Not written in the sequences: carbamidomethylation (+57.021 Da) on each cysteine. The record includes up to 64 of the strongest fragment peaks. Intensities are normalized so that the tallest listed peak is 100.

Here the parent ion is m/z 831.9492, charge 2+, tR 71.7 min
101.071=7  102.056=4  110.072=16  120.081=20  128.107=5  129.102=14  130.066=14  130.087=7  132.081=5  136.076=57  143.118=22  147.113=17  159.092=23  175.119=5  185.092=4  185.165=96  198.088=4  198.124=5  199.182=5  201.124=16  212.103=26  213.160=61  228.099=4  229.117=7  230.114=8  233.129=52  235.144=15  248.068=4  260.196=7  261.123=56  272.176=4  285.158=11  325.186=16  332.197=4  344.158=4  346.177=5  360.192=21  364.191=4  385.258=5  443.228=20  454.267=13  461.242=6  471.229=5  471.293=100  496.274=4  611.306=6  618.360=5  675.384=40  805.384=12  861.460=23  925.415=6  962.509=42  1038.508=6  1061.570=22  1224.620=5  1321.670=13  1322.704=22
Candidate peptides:
  IVEPYVTWGFPNLK (99%)
Modified residues: none; Molecular formula: C82H119N17O20; Precursor mass error: +1.3 ppm; Backbone bonds with an ion: 11 of 13; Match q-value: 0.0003; Source protein: Ribosomal protein uL30-like (RPL7L1, Q6DKI1); Protein positions: 142-155; Precursor neutral mass: 1661.884 Da
Fragment ions: 147.113 is y1, 260.196 is y2, 471.293 is y4, 618.360 is y5, 675.384 is y6, 861.460 is y7, 962.509 is y8, 1061.570 is y9, 1224.620 is y10, 1321.670 is y11, 213.160 is b2, 129.102 is y1-H2O, 130.087 is y1-NH3, 454.267 is y4-NH3, 185.165 is a2, 201.124 is int VT, 212.103 is int PN, 229.117 is int VE, 233.129 is int PY-CO, 261.123 is int PY, 325.186 is int PNL, 360.192 is int PYV, 461.242 is int PYVT, 102.056 is Imm-E, 120.081 is Imm-F, 136.076 is Imm-Y, 159.092 is Imm-W

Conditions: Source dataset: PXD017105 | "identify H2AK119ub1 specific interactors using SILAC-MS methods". The specimen is from Homo sapiens. The sample: strain: HEK293T; material: nuclear extract pull-down; extract: mononucleosome pull-down, in-gel digest; bait: H2AK119ub1 mononucleosome and unmodified H2A mononucleosome mixed. Digestion was done with trypsin. Fragmentation was carried out by HCD, with Q Exactive as the instrument.